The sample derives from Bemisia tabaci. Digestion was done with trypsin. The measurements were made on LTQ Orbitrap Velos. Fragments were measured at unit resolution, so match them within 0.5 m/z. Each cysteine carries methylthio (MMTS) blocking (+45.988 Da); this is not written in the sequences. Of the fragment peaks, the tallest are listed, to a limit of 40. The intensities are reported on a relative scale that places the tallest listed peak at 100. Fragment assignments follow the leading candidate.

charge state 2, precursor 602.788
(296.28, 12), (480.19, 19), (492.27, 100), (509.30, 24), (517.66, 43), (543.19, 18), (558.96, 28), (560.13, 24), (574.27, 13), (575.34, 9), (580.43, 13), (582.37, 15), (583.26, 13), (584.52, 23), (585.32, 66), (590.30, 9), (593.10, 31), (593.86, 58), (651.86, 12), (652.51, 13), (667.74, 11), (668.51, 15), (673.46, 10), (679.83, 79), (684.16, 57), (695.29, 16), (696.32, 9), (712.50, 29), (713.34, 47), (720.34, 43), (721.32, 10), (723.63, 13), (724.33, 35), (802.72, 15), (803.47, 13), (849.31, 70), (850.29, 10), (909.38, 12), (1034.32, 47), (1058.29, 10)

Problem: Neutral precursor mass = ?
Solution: 1203.561 Da, obtained as 2 × (m/z − 1.00728).

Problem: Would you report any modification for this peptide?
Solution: The answer is no.

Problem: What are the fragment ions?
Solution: 492.27 is y4 | 720.34 is y6 +DL | 849.31 is y7 +E | 1034.32 is y9 +GQ | 517.66 is y9^2 | 574.27 is y10^2 +I | 713.34 is b7 | 909.38 is b9 +PV | 695.29 is b7-18 | 593.86 is prec-18^2 | 721.32 is y6 isotope | 850.29 is y7 isotope

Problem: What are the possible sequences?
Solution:
1. GIGQEDLPVCK (99%)

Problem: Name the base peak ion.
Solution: The peak at m/z 492.27 belongs to y4, i.e. the last 4 residues (PVCK), charge 1+.

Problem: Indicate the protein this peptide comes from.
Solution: Phosphoglycerate mutase (BEMITA_LOCUS7325, A0A7S5HG58), residues 73 to 83.

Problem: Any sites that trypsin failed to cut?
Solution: No site was missed.